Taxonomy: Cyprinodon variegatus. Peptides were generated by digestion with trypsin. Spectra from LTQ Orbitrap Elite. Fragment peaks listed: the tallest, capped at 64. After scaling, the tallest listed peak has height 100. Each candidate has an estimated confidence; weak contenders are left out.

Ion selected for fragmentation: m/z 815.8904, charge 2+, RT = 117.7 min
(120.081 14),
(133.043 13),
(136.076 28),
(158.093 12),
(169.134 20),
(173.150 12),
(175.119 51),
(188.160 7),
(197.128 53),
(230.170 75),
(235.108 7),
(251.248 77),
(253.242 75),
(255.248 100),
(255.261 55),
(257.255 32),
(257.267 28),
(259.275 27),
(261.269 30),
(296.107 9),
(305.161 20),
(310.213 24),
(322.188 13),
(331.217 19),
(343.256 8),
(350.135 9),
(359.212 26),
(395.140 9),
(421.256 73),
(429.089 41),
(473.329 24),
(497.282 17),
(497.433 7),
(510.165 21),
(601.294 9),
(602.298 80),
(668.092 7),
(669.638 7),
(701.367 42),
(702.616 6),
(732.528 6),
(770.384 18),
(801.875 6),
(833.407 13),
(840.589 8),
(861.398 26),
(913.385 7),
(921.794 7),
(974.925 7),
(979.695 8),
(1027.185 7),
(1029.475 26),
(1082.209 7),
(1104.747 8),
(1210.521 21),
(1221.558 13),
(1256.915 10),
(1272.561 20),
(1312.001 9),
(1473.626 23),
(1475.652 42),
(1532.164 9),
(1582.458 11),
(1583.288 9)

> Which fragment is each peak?
120.081 is imm(F), 133.043 is imm(C(cam)), 136.076 is imm(Y), 158.093 is y1-17, 175.119 is y1, 230.170 is whole tag, 305.161 is y2-17, 322.188 is y2, 331.217 is a1, 350.135 is internal YAD, 359.212 is b1, 395.140 is internal C(+57.02)YA, 421.256 is y3, 510.165 is internal C(+57.02)YAD, 602.298 is b4, 701.367 is b5, 770.384 is y6, 833.407 is a6, 861.398 is b6, 913.385 is y7-17, 1029.475 is y8, 1210.521 is b9, 1272.561 is y11

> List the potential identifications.
(+229.16)-EAGDVC(+57.02)YADVFR (99%)

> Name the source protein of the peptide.
Splicing factor, arginine/serine-rich 1 (SRSF1, A0A3Q2FIT6), residues 144 to 155.

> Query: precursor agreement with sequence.
Calc. m/z 815.8903, error +0.2 ppm.